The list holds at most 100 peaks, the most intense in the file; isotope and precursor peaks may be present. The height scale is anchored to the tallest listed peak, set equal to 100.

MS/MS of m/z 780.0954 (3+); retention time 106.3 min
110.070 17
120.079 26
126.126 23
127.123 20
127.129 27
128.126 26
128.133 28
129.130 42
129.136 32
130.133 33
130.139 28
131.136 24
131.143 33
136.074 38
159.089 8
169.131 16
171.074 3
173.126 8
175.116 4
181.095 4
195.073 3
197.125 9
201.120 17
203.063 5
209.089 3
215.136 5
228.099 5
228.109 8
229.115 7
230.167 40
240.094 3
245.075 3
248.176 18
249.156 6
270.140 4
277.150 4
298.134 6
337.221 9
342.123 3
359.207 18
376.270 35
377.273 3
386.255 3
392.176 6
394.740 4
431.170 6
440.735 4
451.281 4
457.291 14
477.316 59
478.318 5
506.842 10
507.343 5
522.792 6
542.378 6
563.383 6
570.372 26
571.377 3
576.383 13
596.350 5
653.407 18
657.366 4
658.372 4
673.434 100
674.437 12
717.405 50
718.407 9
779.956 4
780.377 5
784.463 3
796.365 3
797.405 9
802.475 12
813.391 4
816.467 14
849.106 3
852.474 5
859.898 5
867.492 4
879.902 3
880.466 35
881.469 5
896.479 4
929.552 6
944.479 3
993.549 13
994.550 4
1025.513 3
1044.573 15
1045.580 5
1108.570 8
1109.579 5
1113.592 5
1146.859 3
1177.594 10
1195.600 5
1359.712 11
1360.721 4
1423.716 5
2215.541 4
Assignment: [+229.1629]-LNLM[+15.9949]YIDSIDLEPVTK[+229.1629] - secure
Modified residues: a TMT 6/10/11-plex tag on the N-terminus, oxidation on M4 and a TMT 6/10/11-plex tag on K16
Chemical formula: C100[13C]8H178N20[15N]2O32S
Share of listed intensity explained: 79%
Cleavages seen: 13 of 15
Source protein: CTP synthase 2 (Ctps2, P70303)
Residues: 332-347
Organism: Mus musculus
Precursor neutral mass: 2337.264 Da
Residues whose order the peaks leave open: L1-N2, I9-D10
Ion assignments: {"126.126": "tag reporter", "127.123": "tag reporter", "127.129": "tag reporter", "128.126": "tag reporter", "128.133": "tag reporter", "129.130": "tag reporter", "129.136": "tag reporter", "130.133": "tag reporter", "130.139": "tag reporter", "131.136": "tag reporter", "131.143": "tag reporter", "136.074": "Imm-Y", "169.131": "internal PV-CO", "173.126": "internal SI-CO", "197.125": "internal PV", "201.120": "internal SI", "203.063": "internal DS", "229.115": "internal ID", "230.167": "intact tag", "249.156": "internal YI-CO", "277.150": "internal YI", "337.221": "y4++", "376.270": "y1+", "377.273": "y1+ iso1", "392.176": "internal YID", "431.170": "internal DSID", "457.291": "b2+", "477.316": "y2+", "478.318": "y2+ iso1", "542.378": "a3+", "570.372": "b3+", "571.377": "b3+ iso1", "576.383": "y3+", "653.407": "b4-CH4SO+", "673.434": "y4+", "674.437": "y4+ iso1", "717.405": "b4+", "718.407": "b4+ iso1", "784.463": "y5-H2O+", "802.475": "y5+", "816.467": "b5-CH4SO+", "852.474": "a5+", "880.466": "b5+", "881.469": "b5+ iso1", "929.552": "b6-CH4SO+", "993.549": "b6+", "994.550": "b6+ iso1", "1044.573": "b7-CH4SO+", "1045.580": "b7-CH4SO+ iso1", "1108.570": "b7+", "1109.579": "b7+ iso1", "1177.594": "b8-H2O+", "1195.600": "b8+", "1359.712": "b10-CH4SO+", "1360.721": "b10-CH4SO+ iso1", "1423.716": "b10+"}

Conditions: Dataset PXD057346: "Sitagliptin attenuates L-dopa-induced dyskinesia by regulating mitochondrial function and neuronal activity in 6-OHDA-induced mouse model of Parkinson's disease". Sample from Mus musculus. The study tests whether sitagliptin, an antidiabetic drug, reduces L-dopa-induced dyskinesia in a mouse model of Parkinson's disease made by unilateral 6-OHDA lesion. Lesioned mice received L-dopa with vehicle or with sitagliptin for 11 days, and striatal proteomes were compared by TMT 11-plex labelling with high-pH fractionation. The sample: run type: fraction series; material: striatum; mixed conditions: vehicle + L-dopa and sitagliptin + L-dopa; fraction: fraction 07. Digestion was done with trypsin. Mass spectrometer: Orbitrap Exploris 240. Fragmentation method: HCD.